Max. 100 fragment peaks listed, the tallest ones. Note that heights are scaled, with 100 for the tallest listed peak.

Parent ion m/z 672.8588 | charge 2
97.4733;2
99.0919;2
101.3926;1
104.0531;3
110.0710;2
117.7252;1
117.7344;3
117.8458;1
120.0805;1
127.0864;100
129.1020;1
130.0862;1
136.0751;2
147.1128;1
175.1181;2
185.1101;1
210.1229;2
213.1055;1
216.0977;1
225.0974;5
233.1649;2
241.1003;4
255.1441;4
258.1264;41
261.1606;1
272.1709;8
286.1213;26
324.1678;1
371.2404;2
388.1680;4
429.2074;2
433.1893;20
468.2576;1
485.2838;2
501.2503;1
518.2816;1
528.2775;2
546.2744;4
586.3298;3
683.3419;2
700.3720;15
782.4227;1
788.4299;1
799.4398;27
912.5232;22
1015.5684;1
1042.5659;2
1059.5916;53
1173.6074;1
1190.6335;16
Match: (cam)-PMFIVNTNVPR
Chance of being right: 80%
Peak labels: {"104.0531": "immonium M", "120.0805": "immonium F", "127.0864": "a1", "175.1181": "y1", "216.0977": "int. NT", "233.1649": "int. FI-CO", "255.1441": "y2-NH3", "258.1264": "a2", "261.1606": "int. FI", "272.1709": "y2", "286.1213": "b2", "371.2404": "y3", "429.2074": "int. VNTN", "433.1893": "b3", "468.2576": "y4-NH3", "485.2838": "y4", "518.2816": "a4", "546.2744": "b4", "586.3298": "y5", "683.3419": "y6-NH3", "700.3720": "y6", "799.4398": "y7", "912.5232": "y8", "1042.5659": "y9-NH3", "1059.5916": "y9", "1173.6074": "y10-NH3", "1190.6335": "y10"}

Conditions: The biological material was derived from Mus musculus. Sample conditions: genotype: wild type. Peptides were produced with trypsin as the protease. Instrument: Q Exactive Plus; fragmentation: HCD.